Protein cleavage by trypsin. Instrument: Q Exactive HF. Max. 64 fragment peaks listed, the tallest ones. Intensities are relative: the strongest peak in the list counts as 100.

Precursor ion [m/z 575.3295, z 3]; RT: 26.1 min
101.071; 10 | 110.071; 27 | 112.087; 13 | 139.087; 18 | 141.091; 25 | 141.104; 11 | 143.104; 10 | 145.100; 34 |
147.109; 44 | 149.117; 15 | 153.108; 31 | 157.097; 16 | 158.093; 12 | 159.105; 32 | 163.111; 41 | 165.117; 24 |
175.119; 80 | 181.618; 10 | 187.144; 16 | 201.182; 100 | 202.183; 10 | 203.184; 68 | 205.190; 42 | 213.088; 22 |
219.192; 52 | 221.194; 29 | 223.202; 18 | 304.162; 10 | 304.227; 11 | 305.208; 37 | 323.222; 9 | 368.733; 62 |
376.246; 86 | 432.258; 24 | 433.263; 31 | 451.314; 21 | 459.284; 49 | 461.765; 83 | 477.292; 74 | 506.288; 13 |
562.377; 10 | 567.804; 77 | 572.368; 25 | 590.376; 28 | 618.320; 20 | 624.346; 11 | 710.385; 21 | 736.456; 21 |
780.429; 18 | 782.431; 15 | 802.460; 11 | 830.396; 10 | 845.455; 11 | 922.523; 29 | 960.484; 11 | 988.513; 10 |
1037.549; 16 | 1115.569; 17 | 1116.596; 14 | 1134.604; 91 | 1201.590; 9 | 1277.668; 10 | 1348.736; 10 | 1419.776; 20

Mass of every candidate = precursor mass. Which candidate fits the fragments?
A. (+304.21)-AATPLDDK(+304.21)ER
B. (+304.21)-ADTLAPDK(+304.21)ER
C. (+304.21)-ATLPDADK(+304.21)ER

The answer is C.

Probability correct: 99%
Ions assigned: 112.09 immonium R-NH3 | 158.09 y1-NH3 | 175.12 y1 | 213.09 internal PD | 304.16 y2 | 368.73 y3^2 | 376.25 b1 | 459.28 b2-H2O | 461.77 y5^2 | 477.29 b2 | 562.38 a3 | 567.80 y7^2 | 572.37 b3-H2O | 590.38 b3 | 624.35 y8^2 | 736.46 y3 | 802.46 b5 | 922.52 y5 | 960.48 internal PDADK(+304.21)E | 988.51 b7 | 1037.55 y6 | 1116.60 y7-H2O | 1134.60 y7 | 1348.74 y9